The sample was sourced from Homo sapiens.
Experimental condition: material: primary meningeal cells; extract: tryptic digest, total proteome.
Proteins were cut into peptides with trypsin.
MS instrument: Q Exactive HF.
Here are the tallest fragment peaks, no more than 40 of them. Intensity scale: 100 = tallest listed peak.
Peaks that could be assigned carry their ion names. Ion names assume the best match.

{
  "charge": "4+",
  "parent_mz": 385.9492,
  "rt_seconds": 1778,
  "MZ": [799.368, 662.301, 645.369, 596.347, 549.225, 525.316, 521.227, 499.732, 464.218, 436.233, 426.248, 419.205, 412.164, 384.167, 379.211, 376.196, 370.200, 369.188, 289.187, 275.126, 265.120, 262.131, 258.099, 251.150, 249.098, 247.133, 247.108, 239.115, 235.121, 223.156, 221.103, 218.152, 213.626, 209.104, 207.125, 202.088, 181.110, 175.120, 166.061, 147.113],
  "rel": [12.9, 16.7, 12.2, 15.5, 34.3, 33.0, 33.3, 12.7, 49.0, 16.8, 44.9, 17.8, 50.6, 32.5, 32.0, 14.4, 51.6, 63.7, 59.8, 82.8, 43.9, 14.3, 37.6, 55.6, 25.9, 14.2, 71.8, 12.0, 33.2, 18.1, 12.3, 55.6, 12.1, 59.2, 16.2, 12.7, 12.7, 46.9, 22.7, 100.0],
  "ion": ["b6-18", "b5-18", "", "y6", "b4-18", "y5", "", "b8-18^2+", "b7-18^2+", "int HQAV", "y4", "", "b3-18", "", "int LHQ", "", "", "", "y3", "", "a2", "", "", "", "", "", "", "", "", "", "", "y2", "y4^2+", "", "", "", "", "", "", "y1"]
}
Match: EYHHLHQAVHAAK (99%)
Elemental formula: C69H101N23O18 | Precursor mass error: -1.2 ppm | Share of listed intensity explained: 43% | Cleavages seen: 6 of 12 | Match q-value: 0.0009 | Residues the ladder does not order: E1-Q7